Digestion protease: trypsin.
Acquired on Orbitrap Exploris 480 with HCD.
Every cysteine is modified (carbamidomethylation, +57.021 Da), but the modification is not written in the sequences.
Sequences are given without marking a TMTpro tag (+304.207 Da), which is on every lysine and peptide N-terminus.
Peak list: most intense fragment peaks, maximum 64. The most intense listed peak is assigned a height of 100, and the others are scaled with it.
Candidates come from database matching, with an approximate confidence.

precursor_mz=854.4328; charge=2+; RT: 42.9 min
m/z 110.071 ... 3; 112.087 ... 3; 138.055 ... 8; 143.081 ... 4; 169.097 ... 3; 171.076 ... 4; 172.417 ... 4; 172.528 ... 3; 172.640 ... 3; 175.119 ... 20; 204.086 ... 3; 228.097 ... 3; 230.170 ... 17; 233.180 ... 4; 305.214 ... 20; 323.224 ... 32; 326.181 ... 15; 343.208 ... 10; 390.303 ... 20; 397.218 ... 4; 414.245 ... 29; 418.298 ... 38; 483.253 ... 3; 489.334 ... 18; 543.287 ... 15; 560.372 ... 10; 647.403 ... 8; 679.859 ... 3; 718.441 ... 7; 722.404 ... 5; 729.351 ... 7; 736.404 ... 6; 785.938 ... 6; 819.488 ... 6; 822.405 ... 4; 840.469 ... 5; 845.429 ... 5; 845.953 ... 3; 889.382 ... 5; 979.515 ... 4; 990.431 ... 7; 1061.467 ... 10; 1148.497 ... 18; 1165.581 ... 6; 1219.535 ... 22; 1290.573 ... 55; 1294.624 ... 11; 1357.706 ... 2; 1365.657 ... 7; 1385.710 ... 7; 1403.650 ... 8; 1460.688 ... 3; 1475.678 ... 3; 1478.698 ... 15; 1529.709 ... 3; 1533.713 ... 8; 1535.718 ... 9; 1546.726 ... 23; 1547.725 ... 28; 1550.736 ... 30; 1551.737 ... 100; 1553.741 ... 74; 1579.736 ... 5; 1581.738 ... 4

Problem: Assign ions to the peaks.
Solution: {"1290.573": "y13", "418.298": "b1", "414.245": "y4", "1219.535": "y12", "390.303": "a1", "175.119": "y1", "305.214": "cleaved tag", "489.334": "b2", "1148.497": "y11", "326.181": "y3-17", "543.287": "y5", "1294.624": "b10", "560.372": "b3", "1061.467": "y10", "343.208": "y3", "647.403": "b4", "718.441": "b5", "990.431": "y9", "729.351": "y7", "1365.657": "b11", "819.488": "b6", "1165.581": "b9", "889.382": "y8", "845.429": "parent-18(2+)", "143.081": "int AA", "397.218": "y4-17", "979.515": "b7", "112.087": "imm(R-17)", "169.097": "int AP"}

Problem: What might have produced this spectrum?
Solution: {"IAASATCGEEAPAR": "very high"}

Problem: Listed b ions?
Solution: b1, b2, b3, b4, b5, b6, b7, b9, b10 and b11.

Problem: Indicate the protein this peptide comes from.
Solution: Laminin subunit alpha-5 (LAMA5, O15230), residues 58 to 71.